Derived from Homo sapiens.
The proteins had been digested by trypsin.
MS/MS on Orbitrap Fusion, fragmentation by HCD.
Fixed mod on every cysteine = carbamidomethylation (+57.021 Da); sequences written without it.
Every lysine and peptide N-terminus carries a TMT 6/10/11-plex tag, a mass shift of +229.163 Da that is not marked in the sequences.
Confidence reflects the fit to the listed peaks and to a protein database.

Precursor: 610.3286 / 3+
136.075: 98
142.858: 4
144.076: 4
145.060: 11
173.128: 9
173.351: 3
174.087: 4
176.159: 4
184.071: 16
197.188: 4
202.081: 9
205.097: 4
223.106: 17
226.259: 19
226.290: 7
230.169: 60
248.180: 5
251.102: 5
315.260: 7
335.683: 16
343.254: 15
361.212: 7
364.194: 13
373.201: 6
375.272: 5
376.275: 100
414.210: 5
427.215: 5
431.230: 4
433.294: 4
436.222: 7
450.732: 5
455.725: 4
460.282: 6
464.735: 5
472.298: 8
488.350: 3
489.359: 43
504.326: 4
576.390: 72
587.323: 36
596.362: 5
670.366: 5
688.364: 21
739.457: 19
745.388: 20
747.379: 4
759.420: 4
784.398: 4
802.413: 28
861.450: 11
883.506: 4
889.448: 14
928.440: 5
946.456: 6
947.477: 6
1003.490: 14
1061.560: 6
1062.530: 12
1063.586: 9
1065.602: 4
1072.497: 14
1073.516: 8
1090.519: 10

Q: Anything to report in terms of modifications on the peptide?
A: No, none.

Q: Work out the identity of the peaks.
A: 136.075 [immonium Y] | 145.060 [GS internal] | 184.071 [GGS-H2O internal] | 202.081 [GGS internal] | 223.106 [SY-CO internal] | 230.169 [cleaved tag] | 251.102 [SY internal] | 315.260 [a1] | 343.254 [b1] | 376.275 [y1] | 472.298 [b2] | 489.359 [y2] | 576.390 [y3] | 587.323 [b3] | 670.366 [b4-H2O] | 688.364 [b4] | 739.457 [y4] | 745.388 [b5] | 784.398 [b6-H2O] | 802.413 [b6] | 861.450 [a7] | 883.506 [y6] | 889.448 [b7] | 1003.490 [b9] | 1062.530 [a10] | 1090.519 [b10]

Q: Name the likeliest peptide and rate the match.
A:
1) IEDTGGSGGSYSIK (confidence 99%)

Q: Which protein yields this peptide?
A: Beclin-1 (BECN1, Q14457), residues 403 to 416.

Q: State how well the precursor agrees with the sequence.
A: The computed m/z is 610.3279; the error is therefore +1.1 ppm.

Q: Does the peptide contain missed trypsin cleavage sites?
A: None present.

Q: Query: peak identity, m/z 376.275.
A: The m/z 376.275 peak is y1, meaning the last residue (K), charge 1+.